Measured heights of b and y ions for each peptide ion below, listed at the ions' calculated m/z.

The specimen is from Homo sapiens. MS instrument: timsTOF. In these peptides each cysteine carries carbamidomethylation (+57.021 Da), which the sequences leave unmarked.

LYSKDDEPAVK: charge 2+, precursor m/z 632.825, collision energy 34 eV
317.218 [394] (y(3))
414.271 [220] (y(4))
492.282 [586] (b(4))
658.341 [999] (y(6))
773.368 [532] (y(7))
851.378 [623] (b(7))
901.463 [495] (y(8))
988.495 [312] (y(9))
1019.468 [605] (b(9))
1151.558 [257] (y(10))

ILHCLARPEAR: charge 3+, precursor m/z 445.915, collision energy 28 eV
246.156 [471] (y(2))
364.234 [326] (b(3))
406.741 [378] (y(7)^2+)
472.251 [270] (y(4))
486.756 [999] (y(8)^2+)
555.285 [501] (y(9)^2+)
611.827 [591] (y(10)^2+)
812.474 [146] (y(7))
972.504 [123] (y(8))

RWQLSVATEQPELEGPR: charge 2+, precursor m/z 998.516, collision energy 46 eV
329.193 [414] (y(3))
571.320 [864] (y(5))
770.431 [999] (b(6))
925.474 [774] (y(8))
942.516 [522] (b(8))
1071.558 [99] (b(9))

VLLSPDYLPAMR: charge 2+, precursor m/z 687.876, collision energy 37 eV
213.160 [723] (b(2))
326.244 [508] (b(3))
377.197 [297] (y(3))
413.276 [697] (b(4))
474.249 [367] (y(4))
587.333 [367] (y(5))
750.397 [934] (y(6))
865.424 [421] (y(7))
962.476 [999] (y(8))
1049.508 [567] (y(9))
1162.593 [275] (y(10))
1275.677 [146] (y(11))